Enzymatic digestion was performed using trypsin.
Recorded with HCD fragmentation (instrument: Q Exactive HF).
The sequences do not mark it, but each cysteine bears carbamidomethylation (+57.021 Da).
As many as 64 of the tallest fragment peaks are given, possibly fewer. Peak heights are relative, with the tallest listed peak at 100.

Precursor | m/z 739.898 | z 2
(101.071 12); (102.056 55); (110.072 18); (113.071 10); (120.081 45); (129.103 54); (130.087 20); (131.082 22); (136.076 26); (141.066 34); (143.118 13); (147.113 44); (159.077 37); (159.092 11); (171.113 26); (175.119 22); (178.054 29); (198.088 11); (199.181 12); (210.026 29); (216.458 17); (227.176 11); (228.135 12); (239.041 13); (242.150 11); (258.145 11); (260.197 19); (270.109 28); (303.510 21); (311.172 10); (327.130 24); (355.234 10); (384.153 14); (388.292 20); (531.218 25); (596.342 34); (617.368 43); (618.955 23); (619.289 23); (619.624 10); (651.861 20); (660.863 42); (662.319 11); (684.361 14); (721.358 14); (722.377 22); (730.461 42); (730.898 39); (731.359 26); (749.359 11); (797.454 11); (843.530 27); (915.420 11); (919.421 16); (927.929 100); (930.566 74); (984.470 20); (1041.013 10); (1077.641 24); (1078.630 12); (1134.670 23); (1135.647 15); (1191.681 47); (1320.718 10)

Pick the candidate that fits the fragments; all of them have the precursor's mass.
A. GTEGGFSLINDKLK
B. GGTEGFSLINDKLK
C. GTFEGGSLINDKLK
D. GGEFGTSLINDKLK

A: GTEGGFSLINDKLK. Count of matched b and y ions: 14 for A, 9 for B, 10 for C and 7 for D.

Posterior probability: 99%
Fragment assignments:
* 930.566 = y8
* 102.056 = immonium E
* 129.103 = y1-18
* 1191.681 = y11
* 120.081 = immonium F
* 147.113 = y1
* 617.368 = y5
* 660.863 = y12^2
* 730.898 = p-18^2
* 159.077 = b2
* 596.342 = y11^2
* 141.066 = b2-18
* 270.109 = b3-18
* 843.530 = y7
* 531.218 = b6-18
* 327.130 = b4-18
* 1077.641 = y9
* 1134.670 = y10
* 131.082 = a2
* 388.292 = y3
* 130.087 = y1-17
* 651.861 = y12-18^2
* 260.197 = y2
* 384.153 = b5-18
* 721.358 = a8
* 199.181 = LI-28 internal
* 228.135 = IN internal
* 749.359 = b8
* 227.176 = LI internal
* 1320.718 = y12